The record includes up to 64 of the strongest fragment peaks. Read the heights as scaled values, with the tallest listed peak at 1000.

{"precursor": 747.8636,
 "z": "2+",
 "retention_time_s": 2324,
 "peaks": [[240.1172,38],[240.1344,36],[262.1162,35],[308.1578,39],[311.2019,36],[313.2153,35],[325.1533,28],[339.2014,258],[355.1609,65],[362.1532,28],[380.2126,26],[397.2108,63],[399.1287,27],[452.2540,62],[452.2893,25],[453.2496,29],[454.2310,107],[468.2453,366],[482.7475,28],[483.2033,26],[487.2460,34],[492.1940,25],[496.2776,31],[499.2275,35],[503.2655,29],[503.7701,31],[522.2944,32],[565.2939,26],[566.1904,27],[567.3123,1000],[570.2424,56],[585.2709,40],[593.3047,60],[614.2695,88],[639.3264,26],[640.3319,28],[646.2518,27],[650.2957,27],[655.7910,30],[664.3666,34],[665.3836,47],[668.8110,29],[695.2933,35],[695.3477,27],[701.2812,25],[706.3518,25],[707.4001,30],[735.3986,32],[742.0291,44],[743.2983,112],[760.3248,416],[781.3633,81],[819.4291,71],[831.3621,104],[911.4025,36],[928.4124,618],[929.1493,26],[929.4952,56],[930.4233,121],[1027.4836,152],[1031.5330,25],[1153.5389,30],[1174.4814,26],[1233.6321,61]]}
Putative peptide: LDPAAVPAPTNWNE
Confidence: 90%
Elemental formula: C67H99N17O22 | Calculated monoisotopic mass: 1493.7151 Da | Mass error: -1.6 ppm | Share of listed intensity explained: 65% | Protein match: Phosphoribosylformylglycinamidine synthase subunit PurL (purL, Q9A5F0) | Protein positions: 392-405 | Organism: Caulobacter vibrioides | Peptide ends: one end was not made by the enzyme
Marked peaks: 567.3123 (b6+), 928.4124 (y8+), 760.3248 (y6+), 468.2453 (b5+), 339.2014 (int. PAAV), 1027.4836 (y9+), 743.2983 (y6-NH3+), 831.3621 (y7+), 355.1609 (int. DPAA), 397.2108 (b4+), 1233.6321 (b12+), 308.1578 (b3-H2O+), 240.1344 (int. PAA), 499.2275 (int. PTNW), 664.3666 (b7+), 735.3986 (b8+), 646.2518 (y5-NH3+)

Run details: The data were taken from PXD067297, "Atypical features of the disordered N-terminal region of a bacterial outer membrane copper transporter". The specimen is from Caulobacter vibrioides NA1000. Sample conditions: strain: NA1000; medium: PYE. Digestion of the proteins employed trypsin. Spectrometer: timsTOF Pro.